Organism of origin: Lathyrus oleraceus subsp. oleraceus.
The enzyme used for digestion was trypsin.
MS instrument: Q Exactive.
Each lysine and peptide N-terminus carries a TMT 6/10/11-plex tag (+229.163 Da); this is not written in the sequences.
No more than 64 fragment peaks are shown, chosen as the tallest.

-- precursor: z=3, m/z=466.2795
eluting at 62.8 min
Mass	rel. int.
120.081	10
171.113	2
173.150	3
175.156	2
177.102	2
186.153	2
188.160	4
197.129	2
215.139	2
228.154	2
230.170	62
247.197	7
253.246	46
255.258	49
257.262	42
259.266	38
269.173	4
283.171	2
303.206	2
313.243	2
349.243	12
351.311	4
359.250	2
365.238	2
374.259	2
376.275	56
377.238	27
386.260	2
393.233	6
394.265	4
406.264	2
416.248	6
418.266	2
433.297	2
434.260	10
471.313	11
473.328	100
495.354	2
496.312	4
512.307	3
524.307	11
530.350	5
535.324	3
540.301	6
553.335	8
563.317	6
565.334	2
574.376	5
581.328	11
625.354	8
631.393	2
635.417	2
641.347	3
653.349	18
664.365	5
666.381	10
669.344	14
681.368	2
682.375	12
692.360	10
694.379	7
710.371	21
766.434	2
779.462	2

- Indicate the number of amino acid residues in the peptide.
  8 residues in total.

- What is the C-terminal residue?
  K, that is, lysine.

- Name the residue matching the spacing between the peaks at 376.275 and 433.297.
  The match is glycine (G): gap 57.022, residue mass 57.021.

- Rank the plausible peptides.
  FFEITPGK
Posterior probability: 99%

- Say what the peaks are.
  m/z 376.275: y1 +K
m/z 433.297: y2 +G
m/z 530.350: y3 +P
m/z 631.393: y4 +T
m/z 377.238: b1 +F
m/z 524.307: b2 +F
m/z 653.349: b3 +E
m/z 766.434: b4 +I
m/z 359.250: y1-NH3
m/z 349.243: a1
m/z 496.312: a2
m/z 625.354: a3
m/z 120.081: immonium F
m/z 230.170: cleaved tag